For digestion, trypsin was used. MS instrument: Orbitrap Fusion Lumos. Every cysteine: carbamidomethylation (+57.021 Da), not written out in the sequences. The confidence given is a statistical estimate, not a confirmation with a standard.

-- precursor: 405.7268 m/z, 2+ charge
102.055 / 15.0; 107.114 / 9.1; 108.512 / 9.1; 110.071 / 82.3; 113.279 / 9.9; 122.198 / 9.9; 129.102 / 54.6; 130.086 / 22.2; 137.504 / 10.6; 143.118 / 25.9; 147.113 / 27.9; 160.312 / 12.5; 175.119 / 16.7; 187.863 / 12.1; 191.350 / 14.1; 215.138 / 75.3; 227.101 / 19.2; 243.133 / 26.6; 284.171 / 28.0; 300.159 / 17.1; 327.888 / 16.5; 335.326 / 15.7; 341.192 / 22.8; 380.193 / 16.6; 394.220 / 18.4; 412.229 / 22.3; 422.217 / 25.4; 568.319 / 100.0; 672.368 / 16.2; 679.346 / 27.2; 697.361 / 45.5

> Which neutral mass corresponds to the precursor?
Neutral mass = 2 × (m/z − 1.00728) = 809.439 Da.

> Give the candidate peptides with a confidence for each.
LEGVAGHK
Reliability: 0.99

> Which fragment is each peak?
147.113 (y1), 284.171 (y2), 341.192 (y3), 412.229 (y4), 568.319 (y6), 697.361 (y7), 243.133 (b2), 300.159 (b3), 129.102 (y1-H2O), 130.086 (y1-NH3), 394.220 (y4-H2O), 679.346 (y7-H2O), 215.138 (a2), 102.055 (imm. E), 110.071 (imm. H)

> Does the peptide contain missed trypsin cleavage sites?
None present.